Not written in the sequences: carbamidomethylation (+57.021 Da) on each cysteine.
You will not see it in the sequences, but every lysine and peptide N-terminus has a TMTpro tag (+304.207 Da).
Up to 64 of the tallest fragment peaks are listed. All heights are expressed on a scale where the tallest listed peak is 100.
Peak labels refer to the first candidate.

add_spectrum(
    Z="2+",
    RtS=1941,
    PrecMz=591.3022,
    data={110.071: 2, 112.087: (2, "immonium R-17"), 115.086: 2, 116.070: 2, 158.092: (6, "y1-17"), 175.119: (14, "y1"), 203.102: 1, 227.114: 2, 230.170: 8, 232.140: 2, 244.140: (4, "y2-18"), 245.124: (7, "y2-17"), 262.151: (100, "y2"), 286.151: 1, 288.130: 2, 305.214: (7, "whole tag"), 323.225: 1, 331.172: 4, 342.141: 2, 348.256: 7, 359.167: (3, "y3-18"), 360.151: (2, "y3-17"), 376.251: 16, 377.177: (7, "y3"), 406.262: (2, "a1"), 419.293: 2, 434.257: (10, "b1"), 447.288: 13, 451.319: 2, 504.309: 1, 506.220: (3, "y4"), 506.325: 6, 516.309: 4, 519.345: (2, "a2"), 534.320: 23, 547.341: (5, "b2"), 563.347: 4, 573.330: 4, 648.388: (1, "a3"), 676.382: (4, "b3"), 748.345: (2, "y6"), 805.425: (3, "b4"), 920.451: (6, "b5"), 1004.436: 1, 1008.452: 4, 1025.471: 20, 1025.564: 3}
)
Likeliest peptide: EIEEN[Deamidated]SR [near certain]
Formula: C42[13C]7H81N11[15N]2O20
Precursor error: +0.2 ppm
Bond coverage: 6 of 6
Source protein: Pyridoxal-dependent decarboxylase domain-containing protein 1 (Pdxdc1, Q99K01)
Protein's organism: Mus musculus
Measured neutral mass: 1180.590 Da
Residues the ladder does not order: none

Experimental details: The biological material was derived from Mus musculus. Sample conditions: material: chondrocytes; extract: total protein (unenriched); fraction: 01. Digested with trypsin. Source instrument: Orbitrap Fusion Lumos.